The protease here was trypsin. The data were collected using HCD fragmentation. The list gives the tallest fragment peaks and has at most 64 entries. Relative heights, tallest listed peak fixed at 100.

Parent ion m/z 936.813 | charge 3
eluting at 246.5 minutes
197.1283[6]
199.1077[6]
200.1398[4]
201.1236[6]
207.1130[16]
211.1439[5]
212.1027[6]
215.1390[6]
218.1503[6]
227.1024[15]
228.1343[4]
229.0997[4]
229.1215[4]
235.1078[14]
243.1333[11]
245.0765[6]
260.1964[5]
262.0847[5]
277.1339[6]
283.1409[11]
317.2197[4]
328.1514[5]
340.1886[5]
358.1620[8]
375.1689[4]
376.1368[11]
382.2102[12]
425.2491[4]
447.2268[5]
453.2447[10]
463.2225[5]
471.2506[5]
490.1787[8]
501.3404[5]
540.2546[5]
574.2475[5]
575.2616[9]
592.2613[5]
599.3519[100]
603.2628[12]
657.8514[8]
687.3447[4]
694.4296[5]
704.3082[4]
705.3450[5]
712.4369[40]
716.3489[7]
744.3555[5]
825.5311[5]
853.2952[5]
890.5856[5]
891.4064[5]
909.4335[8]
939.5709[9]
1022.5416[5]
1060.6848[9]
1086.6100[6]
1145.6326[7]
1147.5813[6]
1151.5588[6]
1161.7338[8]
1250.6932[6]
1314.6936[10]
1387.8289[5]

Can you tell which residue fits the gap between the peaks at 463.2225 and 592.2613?
With a residue mass of 129.0426, glutamate (E) matches the gap of 129.0388.

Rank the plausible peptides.
1. SFLDELGFLEIETPMM(+15.99)NIIPGGAVAK	85%
2. SFLDELGFLEIETPM(+15.99)MNIIPGGAVAK	15%
Same sequence; the site is what is uncertain.

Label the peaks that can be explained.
[(599.3519, "y7"), (712.4369, "y8"), (207.1130, "a2"), (235.1078, "b2"), (382.2102, "int PGGAV"), (603.2628, "int PMM(+15.99)NI"), (243.1333, "int EL"), (283.1409, "int PGGA"), (376.1368, "int PMM(+15.99)"), (453.2447, "int PGGAVA"), (1314.6936, "y13"), (939.5709, "y10"), (490.1787, "int PMM(+15.99)N"), (909.4335, "b8"), (358.1620, "int LDE"), (657.8514, "y13 2+"), (716.3489, "int PMM(+15.99)NII"), (245.0765, "int DE"), (218.1503, "y2"), (212.1027, "int PGG"), (1250.6932, "y13-CH4SO"), (199.1077, "int TP"), (1151.5588, "b10"), (215.1390, "int EL-CO"), (201.1236, "y2-NH3"), (1086.6100, "y11"), (825.5311, "y9"), (574.2475, "b5-H2O"), (705.3450, "b6"), (463.2225, "b4"), (592.2613, "b5"), (328.1514, "int ETP"), (211.1439, "int IP"), (744.3555, "b7-H2O"), (262.0847, "int M(+15.99)N"), (447.2268, "int ELGF"), (375.1689, "int M(+15.99)NI"), (317.2197, "y3"), (200.1398, "y2-H2O"), (228.1343, "int NI"), (687.3447, "b6-H2O"), (229.0997, "int PM")]

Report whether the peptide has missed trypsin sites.
Missed sites: 0.

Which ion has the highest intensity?
The m/z 599.3519 peak is y7, meaning the last 7 residues (PGGAVAK), charge 1+.

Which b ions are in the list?
b2, b4, b5, b6, b8 and b10.